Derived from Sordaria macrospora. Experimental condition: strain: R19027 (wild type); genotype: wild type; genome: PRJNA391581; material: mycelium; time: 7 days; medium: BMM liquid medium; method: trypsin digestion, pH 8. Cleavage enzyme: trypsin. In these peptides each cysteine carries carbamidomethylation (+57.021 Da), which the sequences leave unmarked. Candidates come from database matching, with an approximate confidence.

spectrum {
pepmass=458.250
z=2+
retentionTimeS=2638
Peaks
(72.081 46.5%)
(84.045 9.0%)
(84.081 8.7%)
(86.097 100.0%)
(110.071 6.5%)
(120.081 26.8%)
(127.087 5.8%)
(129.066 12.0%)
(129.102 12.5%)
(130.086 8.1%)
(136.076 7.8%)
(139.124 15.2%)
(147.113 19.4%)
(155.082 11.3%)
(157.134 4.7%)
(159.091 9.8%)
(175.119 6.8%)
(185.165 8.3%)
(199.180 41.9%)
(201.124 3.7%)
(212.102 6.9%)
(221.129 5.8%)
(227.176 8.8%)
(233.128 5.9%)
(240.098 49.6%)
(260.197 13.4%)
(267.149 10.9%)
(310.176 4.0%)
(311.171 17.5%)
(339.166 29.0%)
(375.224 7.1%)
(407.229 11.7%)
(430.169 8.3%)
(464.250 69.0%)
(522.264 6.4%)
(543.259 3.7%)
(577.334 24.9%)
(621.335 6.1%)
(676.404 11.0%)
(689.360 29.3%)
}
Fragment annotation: 147.113 is y1, 310.176 is y2, 407.229 is y3, 464.250 is y4, 577.334 is y5, 676.404 is y6, 240.098 is b2, 339.166 is b3, 129.102 is y1-H2O, 130.086 is y1-NH3, 84.045 is a1, 212.102 is a2, 311.171 is a3, 127.087 is int. GP-CO, 155.082 is int. GP, 72.081 is imm. V, 84.081 is imm. K-NH3, 86.097 is imm. L/I, 136.076 is imm. Y
Candidate: [-17.0265]-QQVLGPYK
Certainty: secure, 99%
Matched intensity: 65%
Cleavages seen: 6 of 7
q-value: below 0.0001
Protein: Ras-GAP domain-containing protein (SMACR_06397, A0A8S8ZC67)
Residues the ladder does not order: Q1-Q2